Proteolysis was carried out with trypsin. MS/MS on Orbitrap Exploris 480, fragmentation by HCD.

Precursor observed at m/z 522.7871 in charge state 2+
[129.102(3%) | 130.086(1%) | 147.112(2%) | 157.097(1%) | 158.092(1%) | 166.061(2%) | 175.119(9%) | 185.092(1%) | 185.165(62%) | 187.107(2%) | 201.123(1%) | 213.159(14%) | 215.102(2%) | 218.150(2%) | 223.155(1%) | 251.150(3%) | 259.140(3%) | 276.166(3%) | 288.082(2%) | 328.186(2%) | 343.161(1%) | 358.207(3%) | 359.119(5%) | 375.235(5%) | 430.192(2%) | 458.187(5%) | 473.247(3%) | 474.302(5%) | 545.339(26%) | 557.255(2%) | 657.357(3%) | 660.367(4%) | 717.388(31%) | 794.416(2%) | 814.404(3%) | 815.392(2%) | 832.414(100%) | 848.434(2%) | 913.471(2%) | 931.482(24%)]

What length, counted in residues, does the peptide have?
The peptide is 10 residues long.

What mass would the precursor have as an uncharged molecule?
Multiplying (m/z − 1.00728) by 2 gives a neutral mass of 1043.560 Da.

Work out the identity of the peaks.
175.119 (y1), 276.166 (y2), 375.235 (y3), 474.302 (y4), 545.339 (y5), 660.367 (y6), 717.388 (y7), 832.414 (y8), 931.482 (y9), 213.159 (b2), 328.186 (b3), 158.092 (y1-NH3), 259.140 (y2-NH3), 358.207 (y3-NH3), 814.404 (y8-H2O), 815.392 (y8-NH3), 913.471 (y9-H2O), 185.165 (a2), 187.107 (int(VD-CO)), 201.123 (int(VT)), 215.102 (int(VD)), 288.082 (int(DGD)), 343.161 (int(GDAV)), 359.119 (int(DGDA))

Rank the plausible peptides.
1. IVDGDAVVTR [0.99]

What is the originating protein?
AAA+ ATPase domain-containing protein (AXG93_2016s1270, A0A176VWR6), residues 298 to 307.

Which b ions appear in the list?
b2 and b3.

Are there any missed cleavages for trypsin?
None.

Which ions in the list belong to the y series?
y1, y2, y3, y4, y5, y6, y7, y8 and y9.